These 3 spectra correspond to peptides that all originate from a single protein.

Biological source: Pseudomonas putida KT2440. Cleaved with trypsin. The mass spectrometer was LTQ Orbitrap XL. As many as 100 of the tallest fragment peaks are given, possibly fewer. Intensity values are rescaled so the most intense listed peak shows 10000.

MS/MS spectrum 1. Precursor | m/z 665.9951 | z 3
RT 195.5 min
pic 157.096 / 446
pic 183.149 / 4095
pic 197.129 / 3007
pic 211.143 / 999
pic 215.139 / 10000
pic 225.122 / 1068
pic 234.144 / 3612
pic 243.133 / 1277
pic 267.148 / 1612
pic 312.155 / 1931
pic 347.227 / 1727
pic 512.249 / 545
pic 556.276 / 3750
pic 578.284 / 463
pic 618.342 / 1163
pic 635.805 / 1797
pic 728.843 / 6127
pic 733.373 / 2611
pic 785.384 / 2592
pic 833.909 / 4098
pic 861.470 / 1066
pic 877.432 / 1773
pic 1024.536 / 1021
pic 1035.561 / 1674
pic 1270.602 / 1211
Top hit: ELSPLWDMYKDGVDISK, probability 95%
Fragment matches: a2 (215.14) | y12(2+) (728.84) | y14(2+) (833.91) | PL-CO internal (183.15) | y14(3+) (556.28) | y2 (234.14) | y7 (733.37) | y13(2+) (785.38) | b3-H2O (312.16) | y11(2+) (635.81) | y15(2+) (877.43) | y3 (347.23) | b2 (243.13) | y11 (1270.60) | y6 (618.34) | b2-H2O (225.12) | y8 (861.47) | y9 (1024.54) | PL internal (211.14) | PLWD internal (512.25) | y10(2+) (578.28) | GV internal (157.10)

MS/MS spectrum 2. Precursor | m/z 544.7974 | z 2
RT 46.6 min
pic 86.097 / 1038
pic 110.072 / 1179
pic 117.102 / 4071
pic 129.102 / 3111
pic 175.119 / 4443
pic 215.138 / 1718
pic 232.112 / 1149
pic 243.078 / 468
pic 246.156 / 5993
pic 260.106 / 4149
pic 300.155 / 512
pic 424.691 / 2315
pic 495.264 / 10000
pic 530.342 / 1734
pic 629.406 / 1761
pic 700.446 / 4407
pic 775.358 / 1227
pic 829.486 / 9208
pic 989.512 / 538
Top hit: VC[Carbamidomethyl]EAVNKLR, probability 99%
Fragment matches: y8(2+) (495.26) | y7 (829.49) | y1 (175.12) | y6 (700.45) | b2 (260.11) | y5 (629.41) | y4 (530.34) | a2 (232.11) | imm. L/I (86.10) | y8 (989.51) | EAV internal (300.16)

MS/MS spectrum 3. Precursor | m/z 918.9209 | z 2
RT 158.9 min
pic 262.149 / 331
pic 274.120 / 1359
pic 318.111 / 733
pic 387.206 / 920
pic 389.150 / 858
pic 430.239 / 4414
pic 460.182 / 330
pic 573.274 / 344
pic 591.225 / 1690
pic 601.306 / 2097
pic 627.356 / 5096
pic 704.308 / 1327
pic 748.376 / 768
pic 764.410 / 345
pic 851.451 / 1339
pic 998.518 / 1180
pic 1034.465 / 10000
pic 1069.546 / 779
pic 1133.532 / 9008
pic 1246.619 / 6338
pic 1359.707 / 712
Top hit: MADC[Carbamidomethyl]LLVDGNFGNPASR, probability 99%
Fragment matches: y10 (1034.47) | y11 (1133.53) | y12 (1246.62) | y4 (430.24) | y6 (601.31) | b5 (591.23) | C[Carbamidomethyl]L internal (274.12) | b6 (704.31) | C[Carbamidomethyl]LL internal (387.21) | DC[Carbamidomethyl]L internal (389.15) | y7 (748.38) | b3 (318.11) | y13 (1359.71) | y2 (262.15) | ADC[Carbamidomethyl]L internal (460.18)

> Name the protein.
Cysteine desulfurase IscS (iscS, Q88PK8).

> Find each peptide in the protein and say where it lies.
MADCLLVDGNFGNPASR (23-39), VCEAVNKLR (373-381), ELSPLWDMYKDGVDISK (382-398).

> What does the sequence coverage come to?
Out of 404 residues, 43; that is 11%.